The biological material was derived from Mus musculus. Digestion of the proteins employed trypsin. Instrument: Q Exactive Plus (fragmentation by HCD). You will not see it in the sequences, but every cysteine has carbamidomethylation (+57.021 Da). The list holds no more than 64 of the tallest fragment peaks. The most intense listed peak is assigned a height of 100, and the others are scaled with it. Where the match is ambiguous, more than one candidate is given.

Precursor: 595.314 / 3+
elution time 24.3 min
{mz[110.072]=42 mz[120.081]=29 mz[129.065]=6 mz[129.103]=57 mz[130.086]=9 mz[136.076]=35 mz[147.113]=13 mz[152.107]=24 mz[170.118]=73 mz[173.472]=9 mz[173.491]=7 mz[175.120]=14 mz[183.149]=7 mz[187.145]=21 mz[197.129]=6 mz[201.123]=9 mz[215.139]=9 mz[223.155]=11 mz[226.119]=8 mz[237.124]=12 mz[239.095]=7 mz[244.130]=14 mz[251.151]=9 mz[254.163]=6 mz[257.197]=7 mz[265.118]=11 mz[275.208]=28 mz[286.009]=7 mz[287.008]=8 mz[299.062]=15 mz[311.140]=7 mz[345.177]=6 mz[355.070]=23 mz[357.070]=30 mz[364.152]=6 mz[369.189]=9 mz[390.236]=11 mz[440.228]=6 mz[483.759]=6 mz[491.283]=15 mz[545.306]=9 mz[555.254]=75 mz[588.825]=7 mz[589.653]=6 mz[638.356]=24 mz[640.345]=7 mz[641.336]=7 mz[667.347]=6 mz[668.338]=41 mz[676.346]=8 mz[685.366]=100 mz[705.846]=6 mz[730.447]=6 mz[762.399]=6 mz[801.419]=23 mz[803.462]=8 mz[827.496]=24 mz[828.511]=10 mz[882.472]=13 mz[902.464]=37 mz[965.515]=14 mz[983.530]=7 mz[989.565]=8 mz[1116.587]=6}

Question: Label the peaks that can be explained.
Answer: y1 +K 147.113 | y2 +K 275.208 | y3 +D 390.236 | y4 +T 491.283 | y5 +F 638.356 | y6 +Y 801.419 | y7 +T 902.464 | y8 +K[hydroxyisobutyryl] 1116.587 | b2 +RP 254.163 | b3 +D 369.189 | b4 +A 440.228 | b5 +D 555.254 | b6 +L 668.338 | b7 +K[hydroxyisobutyryl] 882.472 | b8 +T 983.530 | y1-18 129.103 | y1-17 130.086 | y2-18 257.197 | b8-18 965.515 | a6 640.345 | TDK internal 345.177 | FTD internal 364.152 | Imm-F 120.081 | Imm-Y 136.076

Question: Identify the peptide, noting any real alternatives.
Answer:
#1 RPDADLK[hydroxyisobutyryl]TYFTDKK	90%